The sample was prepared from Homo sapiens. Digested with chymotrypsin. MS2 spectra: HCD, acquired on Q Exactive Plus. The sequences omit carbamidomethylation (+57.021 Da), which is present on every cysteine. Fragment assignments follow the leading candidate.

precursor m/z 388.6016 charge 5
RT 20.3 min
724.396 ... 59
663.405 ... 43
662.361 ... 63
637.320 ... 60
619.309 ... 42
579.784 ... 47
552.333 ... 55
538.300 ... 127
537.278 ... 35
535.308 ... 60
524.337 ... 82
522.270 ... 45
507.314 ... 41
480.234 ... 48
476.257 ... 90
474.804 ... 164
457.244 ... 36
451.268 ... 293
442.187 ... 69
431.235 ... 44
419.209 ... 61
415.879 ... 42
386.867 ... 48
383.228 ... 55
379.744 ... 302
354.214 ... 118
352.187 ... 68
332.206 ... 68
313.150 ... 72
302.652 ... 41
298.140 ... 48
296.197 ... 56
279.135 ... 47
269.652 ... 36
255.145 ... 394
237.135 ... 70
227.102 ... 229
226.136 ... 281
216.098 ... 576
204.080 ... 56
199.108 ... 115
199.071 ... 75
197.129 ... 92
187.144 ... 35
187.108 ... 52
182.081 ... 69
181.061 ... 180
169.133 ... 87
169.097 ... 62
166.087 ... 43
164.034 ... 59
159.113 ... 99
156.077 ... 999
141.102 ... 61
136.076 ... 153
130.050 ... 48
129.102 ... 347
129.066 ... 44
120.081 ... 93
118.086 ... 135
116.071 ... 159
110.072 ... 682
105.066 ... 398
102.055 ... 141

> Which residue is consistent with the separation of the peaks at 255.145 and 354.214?
The gap is 99.069, which matches valine (V), residue mass 99.068.

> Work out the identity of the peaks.
156.08: y(1) +H
255.15: y(2) +V
354.21: y(3) +V
451.27: y(4) +P
226.14: y(4)^2+
538.30: y(5) +S
269.65: y(5)^2+
724.40: y(7) +SV
457.24: y(13)^3+
476.26: y(14)^3+ +G
216.10: b(2) +SQ
313.15: b(3) +P
442.19: b(4) +E
237.14: y(2)-18
199.07: b(2)-17
129.07: internal-AG
159.11: internal-VS-28
169.10: internal-VS-18
169.13: internal-PV-28
187.11: internal-VS
197.13: internal-PV
199.11: internal-PE-28
227.10: internal-PE
296.20: internal-PVV
298.14: internal-PEA
383.23: internal-VSPV
102.06: immonium E
110.07: immonium H

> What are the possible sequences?
SQPEAGGSHHKVSVSPVVH
Posterior probability: 0.99

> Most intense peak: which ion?
m/z 156.077 is due to y(1), that is, the last residue (H), charge 1+.

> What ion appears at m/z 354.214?
The identity of the m/z 354.214 peak is y(3): the last 3 residues (VVH), charge 1+.

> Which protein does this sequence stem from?
Heterogeneous nuclear ribonucleoprotein L-like (HNRNPLL, Q8WVV9), residues 61 to 79.